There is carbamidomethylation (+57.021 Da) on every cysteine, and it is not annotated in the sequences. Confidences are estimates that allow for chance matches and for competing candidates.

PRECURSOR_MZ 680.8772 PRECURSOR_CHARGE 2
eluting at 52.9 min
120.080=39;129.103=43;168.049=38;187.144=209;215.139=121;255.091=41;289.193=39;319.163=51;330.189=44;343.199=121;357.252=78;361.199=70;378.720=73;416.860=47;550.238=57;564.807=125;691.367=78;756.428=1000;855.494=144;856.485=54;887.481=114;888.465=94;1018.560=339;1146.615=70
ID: TLQYVPSTNPLK, probability 99%
Modifications: none
Theoretical neutral mass: 1359.7398 Da
Error: +0.0 ppm
Bonds covered: 6 of 11
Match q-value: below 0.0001
From protein: Protein translocase subunit SecD (secD, A0A0D8FXC6)
Observed mass: 1359.740 Da
Cleavage: one end was not made by the enzyme
Peak identities:
120.080=39 [?];129.103=43 [y1-H2O];168.049=38 [?];187.144=209 [a2];215.139=121 [b2];255.091=41 [?];289.193=39 [?];319.163=51 [?];330.189=44 [y6++];343.199=121 [b3];357.252=78 [y3];361.199=70 [?];378.720=73 [y7++];416.860=47 [?];550.238=57 [?];564.807=125 [y10-H2O++];691.367=78 [?];756.428=1000 [y7];855.494=144 [y8];856.485=54 [?];887.481=114 [?];888.465=94 [?];1018.560=339 [y9];1146.615=70 [y10]

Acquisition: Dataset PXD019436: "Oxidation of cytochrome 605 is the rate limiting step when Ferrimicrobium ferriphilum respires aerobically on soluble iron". Material from Ferrimicrobium acidiphilum DSM 19497 was analysed. Conditions of this sample: strain: DSM 19497; material: cells. Digestion of the proteins employed trypsin. Note that the data were acquired on Orbitrap Fusion with HCD fragmentation.